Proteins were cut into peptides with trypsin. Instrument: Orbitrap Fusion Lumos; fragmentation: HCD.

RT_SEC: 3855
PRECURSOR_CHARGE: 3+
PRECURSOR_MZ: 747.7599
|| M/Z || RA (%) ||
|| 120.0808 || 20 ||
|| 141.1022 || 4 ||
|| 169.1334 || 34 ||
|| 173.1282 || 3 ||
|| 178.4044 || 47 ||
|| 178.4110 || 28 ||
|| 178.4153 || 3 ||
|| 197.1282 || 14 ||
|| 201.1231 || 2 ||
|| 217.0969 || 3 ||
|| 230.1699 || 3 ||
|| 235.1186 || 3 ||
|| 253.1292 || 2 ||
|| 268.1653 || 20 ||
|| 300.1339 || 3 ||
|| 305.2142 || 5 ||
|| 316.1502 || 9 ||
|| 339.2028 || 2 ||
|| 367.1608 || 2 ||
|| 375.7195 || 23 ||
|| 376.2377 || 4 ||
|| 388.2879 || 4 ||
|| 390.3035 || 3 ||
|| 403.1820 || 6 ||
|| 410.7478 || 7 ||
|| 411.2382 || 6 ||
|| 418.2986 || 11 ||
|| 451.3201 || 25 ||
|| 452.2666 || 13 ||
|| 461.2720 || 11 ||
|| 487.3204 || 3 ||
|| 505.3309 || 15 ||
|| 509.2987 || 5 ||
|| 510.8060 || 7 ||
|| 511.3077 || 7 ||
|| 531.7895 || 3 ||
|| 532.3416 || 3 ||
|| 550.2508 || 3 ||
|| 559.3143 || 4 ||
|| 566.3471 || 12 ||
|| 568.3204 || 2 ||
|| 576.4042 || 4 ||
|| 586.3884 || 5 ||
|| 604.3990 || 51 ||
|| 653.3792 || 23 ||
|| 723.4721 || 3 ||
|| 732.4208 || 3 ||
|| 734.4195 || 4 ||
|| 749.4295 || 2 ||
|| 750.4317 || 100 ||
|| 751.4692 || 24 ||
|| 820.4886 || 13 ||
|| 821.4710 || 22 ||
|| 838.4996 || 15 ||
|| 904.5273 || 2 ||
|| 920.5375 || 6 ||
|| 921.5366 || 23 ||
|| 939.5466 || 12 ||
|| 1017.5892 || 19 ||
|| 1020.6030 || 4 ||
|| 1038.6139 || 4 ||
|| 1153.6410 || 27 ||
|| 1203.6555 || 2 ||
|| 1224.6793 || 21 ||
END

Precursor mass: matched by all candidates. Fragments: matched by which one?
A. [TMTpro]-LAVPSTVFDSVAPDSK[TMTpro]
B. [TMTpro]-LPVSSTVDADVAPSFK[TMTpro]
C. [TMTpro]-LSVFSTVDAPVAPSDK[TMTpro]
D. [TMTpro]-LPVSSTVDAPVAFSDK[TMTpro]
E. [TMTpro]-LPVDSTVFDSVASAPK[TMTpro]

Choose C, [TMTpro]-LSVFSTVDAPVAPSDK[TMTpro]. Matched fragment ions of the b and y series: 8 for A, 2 for B, 20 for C, 4 for D and 2 for E.

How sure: very high
What each peak is: imm F 120.0808; int PV-CO 169.1334; int TV-CO 173.1282; int PV 197.1282; int TV 201.1231; int APV 268.1653; whole tag 305.2142; int TVD 316.1502; int APVA 339.2028; y4++ 375.7195; a1 390.3035; int STVD 403.1820; y5++ 411.2382; b1 418.2986; y1 451.3201; b2-H2O 487.3204; b2 505.3309; y7++ 509.2987; y2 566.3471; a3 576.4042; b3-H2O 586.3884; b3 604.3990; y3 653.3792; a4 723.4721; y4-H2O 732.4208; y4 750.4317; b4 751.4692; b5-H2O 820.4886; y5 821.4710; b5 838.4996; y6 920.5375; b6-H2O 921.5366; b6 939.5466; y7 1017.5892; b7-H2O 1020.6030; b7 1038.6139; b8 1153.6410; y9 1203.6555; b9 1224.6793